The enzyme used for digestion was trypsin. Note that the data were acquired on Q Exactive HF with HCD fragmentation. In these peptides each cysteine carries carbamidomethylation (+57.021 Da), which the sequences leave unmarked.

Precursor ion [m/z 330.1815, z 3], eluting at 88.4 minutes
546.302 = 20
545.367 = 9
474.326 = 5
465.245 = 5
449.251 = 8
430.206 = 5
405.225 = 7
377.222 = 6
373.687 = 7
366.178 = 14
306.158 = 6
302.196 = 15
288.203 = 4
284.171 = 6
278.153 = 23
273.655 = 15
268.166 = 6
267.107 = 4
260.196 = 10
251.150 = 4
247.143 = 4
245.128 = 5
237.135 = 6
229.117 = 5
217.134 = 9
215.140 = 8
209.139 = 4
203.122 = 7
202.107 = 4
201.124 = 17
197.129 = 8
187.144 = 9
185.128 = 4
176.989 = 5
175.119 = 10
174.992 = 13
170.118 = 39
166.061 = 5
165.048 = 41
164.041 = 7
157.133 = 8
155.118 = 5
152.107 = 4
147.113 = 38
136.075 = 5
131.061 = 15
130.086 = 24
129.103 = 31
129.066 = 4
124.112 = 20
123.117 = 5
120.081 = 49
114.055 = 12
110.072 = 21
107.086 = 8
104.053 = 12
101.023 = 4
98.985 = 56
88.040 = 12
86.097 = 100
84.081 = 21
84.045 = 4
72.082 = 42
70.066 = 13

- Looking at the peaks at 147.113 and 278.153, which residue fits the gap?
  Observed difference: 131.040. Matching residue: methionine (M). Residue mass: 131.040.

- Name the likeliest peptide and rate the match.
  DIHVFVMK
Est. probability: 99%

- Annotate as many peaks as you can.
  86.10: Imm-L/I; 120.08: Imm-F; 72.08: Imm-V; 147.11: y1; 129.10: y1-H2O; 130.09: y1-NH3; 278.15: y2; 110.07: Imm-H; 84.08: Imm-K-NH3; 201.12: a2; 366.18: b3; 104.05: Imm-M; 88.04: a1; 377.22: y3; 237.14: int(HV); 229.12: b2; 465.25: b4; 251.15: int(IH); 247.14: int(VF); 209.14: int(HV-CO)

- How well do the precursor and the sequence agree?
  Using the theoretical m/z of 330.1810, one obtains an error of +1.5 ppm.

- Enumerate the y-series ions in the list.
  y1, y2 and y3.

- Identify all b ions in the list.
  b2, b3 and b4.

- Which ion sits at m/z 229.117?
  m/z: 229.117 | Ion: b2 | Description: the first 2 residues (DI), charge 1+